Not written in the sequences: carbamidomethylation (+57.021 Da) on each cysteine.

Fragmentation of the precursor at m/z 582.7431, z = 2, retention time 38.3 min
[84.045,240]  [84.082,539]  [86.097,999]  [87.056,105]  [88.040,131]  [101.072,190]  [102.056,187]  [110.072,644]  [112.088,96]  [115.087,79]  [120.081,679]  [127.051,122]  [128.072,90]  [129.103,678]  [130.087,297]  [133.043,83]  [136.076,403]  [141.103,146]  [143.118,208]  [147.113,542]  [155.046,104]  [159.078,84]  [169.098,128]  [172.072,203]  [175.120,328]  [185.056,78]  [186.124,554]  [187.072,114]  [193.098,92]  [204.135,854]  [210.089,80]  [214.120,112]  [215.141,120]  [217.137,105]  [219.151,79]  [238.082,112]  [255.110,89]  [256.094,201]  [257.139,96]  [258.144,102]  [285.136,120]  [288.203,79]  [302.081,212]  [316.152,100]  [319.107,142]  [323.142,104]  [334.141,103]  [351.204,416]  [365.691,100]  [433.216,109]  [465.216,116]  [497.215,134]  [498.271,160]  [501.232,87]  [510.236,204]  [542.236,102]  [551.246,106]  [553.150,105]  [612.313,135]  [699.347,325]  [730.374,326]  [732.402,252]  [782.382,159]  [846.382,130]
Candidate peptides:
1) GNM[+15.9949]M[+15.9949]SNFFGK (0.99)
Molecular formula: C49H73N13O16S2; Matched intensity: 47%; Bond coverage: 8 of 9; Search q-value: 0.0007; Protein: DNA polymerase delta subunit 3 (POLD3, Q15054); Protein's organism: Homo sapiens; Order not shown by the fragments: G1-N2
Fragment ions:
[84.045,240] [unknown]  [84.082,539] [imm(K-NH3)]  [86.097,999] [unknown]  [87.056,105] [imm(N)]  [88.040,131] [unknown]  [101.072,190] [unknown]  [102.056,187] [unknown]  [110.072,644] [unknown]  [112.088,96] [unknown]  [115.087,79] [unknown]  [120.081,679] [imm(F)]  [127.051,122] [unknown]  [128.072,90] [unknown]  [129.103,678] [y1-H2O]  [130.087,297] [y1-NH3]  [133.043,83] [unknown]  [136.076,403] [unknown]  [141.103,146] [unknown]  [143.118,208] [unknown]  [147.113,542] [y1]  [155.046,104] [b2-NH3]  [159.078,84] [unknown]  [169.098,128] [unknown]  [172.072,203] [b2]  [175.120,328] [unknown]  [185.056,78] [unknown]  [186.124,554] [y2-H2O]  [187.072,114] [unknown]  [193.098,92] [unknown]  [204.135,854] [y2]  [210.089,80] [unknown]  [214.120,112] [unknown]  [215.141,120] [unknown]  [217.137,105] [unknown]  [219.151,79] [unknown]  [238.082,112] [unknown]  [255.110,89] [b3-CH4SO]  [256.094,201] [unknown]  [257.139,96] [unknown]  [258.144,102] [unknown]  [285.136,120] [unknown]  [288.203,79] [unknown]  [302.081,212] [b3-NH3]  [316.152,100] [unknown]  [319.107,142] [b3]  [323.142,104] [unknown]  [334.141,103] [unknown]  [351.204,416] [y3]  [365.691,100] [unknown]  [433.216,109] [unknown]  [465.216,116] [y8-CH4SO++]  [497.215,134] [y8++]  [498.271,160] [y4]  [501.232,87] [unknown]  [510.236,204] [unknown]  [542.236,102] [unknown]  [551.246,106] [unknown]  [553.150,105] [unknown]  [612.313,135] [y5]  [699.347,325] [y6]  [730.374,326] [unknown]  [732.402,252] [unknown]  [782.382,159] [y7-CH4SO]  [846.382,130] [y7]

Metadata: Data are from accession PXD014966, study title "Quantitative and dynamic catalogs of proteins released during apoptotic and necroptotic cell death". The sample was obtained from Homo sapiens. Sample details: time: 7 h; method: label-free. Peptides were generated by digestion with trypsin. Ion dissociation was performed by HCD.